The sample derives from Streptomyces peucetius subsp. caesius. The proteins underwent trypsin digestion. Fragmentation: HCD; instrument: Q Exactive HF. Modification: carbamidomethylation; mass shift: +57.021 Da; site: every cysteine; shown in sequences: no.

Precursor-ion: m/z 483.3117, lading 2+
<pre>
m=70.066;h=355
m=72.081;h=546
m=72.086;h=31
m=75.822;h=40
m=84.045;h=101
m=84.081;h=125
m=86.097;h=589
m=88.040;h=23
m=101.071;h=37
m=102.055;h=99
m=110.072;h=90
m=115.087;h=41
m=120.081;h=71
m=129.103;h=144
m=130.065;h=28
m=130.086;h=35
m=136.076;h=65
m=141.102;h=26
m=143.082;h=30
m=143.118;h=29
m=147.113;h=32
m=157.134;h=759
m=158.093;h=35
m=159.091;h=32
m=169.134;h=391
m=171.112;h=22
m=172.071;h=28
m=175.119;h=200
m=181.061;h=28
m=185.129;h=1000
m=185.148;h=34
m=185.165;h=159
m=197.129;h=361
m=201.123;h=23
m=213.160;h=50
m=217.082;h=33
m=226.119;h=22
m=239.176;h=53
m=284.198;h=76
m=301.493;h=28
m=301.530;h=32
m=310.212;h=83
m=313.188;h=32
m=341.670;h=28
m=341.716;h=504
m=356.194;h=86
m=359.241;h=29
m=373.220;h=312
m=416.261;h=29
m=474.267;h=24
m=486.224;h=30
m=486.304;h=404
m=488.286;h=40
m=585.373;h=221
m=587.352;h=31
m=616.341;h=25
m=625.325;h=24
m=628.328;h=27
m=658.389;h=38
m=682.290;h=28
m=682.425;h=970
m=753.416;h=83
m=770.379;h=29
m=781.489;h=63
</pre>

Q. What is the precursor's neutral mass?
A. With 1.00728 as the proton mass, (m/z − 1.00728) × 2 = 964.609 Da.

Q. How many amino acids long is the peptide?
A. 9 residues.

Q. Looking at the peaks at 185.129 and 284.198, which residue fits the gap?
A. The difference is 99.069, which corresponds to valine (V), residue mass 99.068.

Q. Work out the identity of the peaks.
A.
y1 +R: 175.119
y3 +PT: 373.220
y4 +L: 486.304
y5 +V: 585.373
y6 +P: 682.425
y6++: 341.716
y7 +V: 781.489
b2 +AI: 185.129
b3 +V: 284.198
y1-NH3: 158.093
y3-NH3: 356.194
a2: 157.134
internal-VP-CO: 169.134
internal-IV-CO: 185.165
internal-VP: 197.129
internal-IV: 213.160
internal-IVP: 310.212
imm(P): 70.066
imm(V): 72.081
imm(L/I): 86.097

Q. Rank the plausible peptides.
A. AIVPVLPTR
Reliability: 0.99
Likely interfering peptide: KALDEAEGNVDKAVEALR (4+, m/z 482.76): y3 359.241, y4 488.286, y5 587.352, b6 628.328, y6 658.389